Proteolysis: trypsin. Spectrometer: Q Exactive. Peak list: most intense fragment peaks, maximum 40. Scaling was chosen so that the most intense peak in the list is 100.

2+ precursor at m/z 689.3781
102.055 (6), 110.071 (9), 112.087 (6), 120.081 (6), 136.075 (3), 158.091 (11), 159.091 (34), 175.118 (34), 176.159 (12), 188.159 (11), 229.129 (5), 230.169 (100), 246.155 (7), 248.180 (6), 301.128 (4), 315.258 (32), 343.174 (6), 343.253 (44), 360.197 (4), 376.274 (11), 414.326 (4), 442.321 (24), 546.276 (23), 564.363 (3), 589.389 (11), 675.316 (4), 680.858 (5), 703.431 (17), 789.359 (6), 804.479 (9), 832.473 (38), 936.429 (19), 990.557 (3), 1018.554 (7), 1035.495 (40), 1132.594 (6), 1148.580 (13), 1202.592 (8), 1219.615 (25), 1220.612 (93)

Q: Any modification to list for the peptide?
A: Yes, the peptide carries a TMT 6/10/11-plex tag on the N-terminus.

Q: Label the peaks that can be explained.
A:
175.118  y1
246.155  y2
360.197  y3
546.276  y4
675.316  y5
789.359  y6
936.429  y7
1035.495  y8
343.253  b1
442.321  b2
589.389  b3
703.431  b4
832.473  b5
1018.554  b6
1132.594  b7
158.091  y1-NH3
229.129  y2-NH3
343.174  y3-NH3
315.258  a1
414.326  a2
804.479  a5
990.557  a6
680.858  p-NH3++
301.128  WN internal
102.055  imm(E)
112.087  imm(R-NH3)
120.081  imm(F)
159.091  imm(W)
230.169  tag ion

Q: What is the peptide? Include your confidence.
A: (+229.16)-IVFNEWNAR
Certainty: 99%

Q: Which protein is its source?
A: Uncharacterized protein (NEMVEDRAFT_v1g242083, A7S0Z5), residues 44 to 52.